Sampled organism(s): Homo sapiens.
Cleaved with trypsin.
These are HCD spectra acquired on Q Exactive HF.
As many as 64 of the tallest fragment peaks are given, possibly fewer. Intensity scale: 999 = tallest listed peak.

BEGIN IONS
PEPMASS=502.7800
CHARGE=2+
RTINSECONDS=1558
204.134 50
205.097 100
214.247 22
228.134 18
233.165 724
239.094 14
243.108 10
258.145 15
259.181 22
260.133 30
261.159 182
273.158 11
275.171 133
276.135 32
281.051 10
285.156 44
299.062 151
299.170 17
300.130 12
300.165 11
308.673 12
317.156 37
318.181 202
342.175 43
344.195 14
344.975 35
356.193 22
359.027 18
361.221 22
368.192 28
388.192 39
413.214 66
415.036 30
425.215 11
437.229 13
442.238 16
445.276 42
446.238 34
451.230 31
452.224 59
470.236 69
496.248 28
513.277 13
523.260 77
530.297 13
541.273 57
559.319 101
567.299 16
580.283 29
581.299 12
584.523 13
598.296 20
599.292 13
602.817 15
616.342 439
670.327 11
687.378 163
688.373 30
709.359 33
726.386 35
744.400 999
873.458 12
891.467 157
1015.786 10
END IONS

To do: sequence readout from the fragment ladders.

Precursor m/z 502.7800 at 2+ works out to 1003.545 Da neutral mass.

The y ions, taken from the C-terminus, build up from water plus a proton (19.018):
y2 204.134: +185.116 = a gap that could be G + K
y3 275.171: +71.037 = A
y 445.276: +170.105 = a gap that could be A + V, or G + L/I
y 559.319: +114.043 = tentatively N, or G + G
y 616.342: +57.023 = G
y 687.378: +71.036 = A
y 744.400: +57.022 = G
y 891.467: +147.067 = F
Subtracting the last y ion from MH+: 113.09 = L/I

From a start of one proton (1.007), the b ions read from the N-terminal end:
b2 261.159: +260.152 = a gap that could be F + L/I
b3 318.181: +57.022 = G
b 446.238: +128.057 = a gap that could be Q, or A + G

From these steps alone: LFGAG[114.043][170.105]A[185.116]. L = Leu or Ile.

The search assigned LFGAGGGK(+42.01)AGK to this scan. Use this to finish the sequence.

114.043 = GG (calculated 114.043)
170.105 = K(+42.01) (calculated 170.106)
185.116 = GK (calculated 185.116)
The whole peptide comes to 1003.545 Da, against 1003.545 measured.

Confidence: 0.99
Annotation: [(744.40, "y9"), (233.17, "a2"), (616.34, "y7"), (318.18, "b3"), (261.16, "b2"), (687.38, "y8"), (891.47, "y10"), (275.17, "y3"), (559.32, "y6"), (205.10, "int. FG"), (204.13, "y2"), (285.16, "int. GGK(+42.01)"), (342.18, "int. GGGK(+42.01)"), (445.28, "y4"), (446.24, "b5"), (276.14, "int. FGA"), (356.19, "int. GGK(+42.01)A"), (228.13, "int. GK(+42.01)"), (299.17, "int. GK(+42.01)A"), (258.15, "y3-NH3"), (344.20, "y8²⁺"), (308.67, "y7²⁺"), (243.11, "int. GAGG")]